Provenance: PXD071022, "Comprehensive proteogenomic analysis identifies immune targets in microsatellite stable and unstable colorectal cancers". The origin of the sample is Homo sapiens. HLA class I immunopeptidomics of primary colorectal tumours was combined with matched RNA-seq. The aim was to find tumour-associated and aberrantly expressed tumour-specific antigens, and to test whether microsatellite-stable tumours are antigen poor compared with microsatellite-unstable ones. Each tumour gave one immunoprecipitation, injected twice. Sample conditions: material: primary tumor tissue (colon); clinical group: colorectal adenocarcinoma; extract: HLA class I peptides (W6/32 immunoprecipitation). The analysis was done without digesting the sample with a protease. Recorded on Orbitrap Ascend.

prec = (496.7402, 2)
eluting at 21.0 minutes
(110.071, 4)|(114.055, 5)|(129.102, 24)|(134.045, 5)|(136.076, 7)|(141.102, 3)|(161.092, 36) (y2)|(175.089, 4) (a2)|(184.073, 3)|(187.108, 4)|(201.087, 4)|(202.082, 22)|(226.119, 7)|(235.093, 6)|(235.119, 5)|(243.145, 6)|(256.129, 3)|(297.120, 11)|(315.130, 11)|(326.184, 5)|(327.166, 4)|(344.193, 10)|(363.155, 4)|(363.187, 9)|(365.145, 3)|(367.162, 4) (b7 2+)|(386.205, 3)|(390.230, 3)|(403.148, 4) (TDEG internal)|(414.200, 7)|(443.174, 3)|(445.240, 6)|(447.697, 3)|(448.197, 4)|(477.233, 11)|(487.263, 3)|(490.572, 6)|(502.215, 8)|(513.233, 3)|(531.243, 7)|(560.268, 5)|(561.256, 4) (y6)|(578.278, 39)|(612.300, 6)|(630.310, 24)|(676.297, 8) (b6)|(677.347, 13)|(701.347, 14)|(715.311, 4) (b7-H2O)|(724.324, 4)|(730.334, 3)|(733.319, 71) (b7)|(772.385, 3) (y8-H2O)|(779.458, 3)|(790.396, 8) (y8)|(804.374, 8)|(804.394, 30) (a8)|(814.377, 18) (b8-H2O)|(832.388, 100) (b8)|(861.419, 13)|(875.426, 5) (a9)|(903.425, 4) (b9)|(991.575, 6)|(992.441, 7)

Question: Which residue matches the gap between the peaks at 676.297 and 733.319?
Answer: Gap: 57.022 | Match: glycine (G) | Residue mass: 57.021

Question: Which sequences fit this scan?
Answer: {"MAKTDEGVAA": 0.99}

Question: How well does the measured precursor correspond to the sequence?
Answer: Theoretical m/z 496.7395; mass error +1.4 ppm.

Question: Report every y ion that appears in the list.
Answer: y2, y6 and y8.

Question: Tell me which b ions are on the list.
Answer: b6, b7, b8 and b9.

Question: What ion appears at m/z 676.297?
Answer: m/z 676.297 is assigned as b6, that is, the first 6 residues (MAKTDE), charge 1+.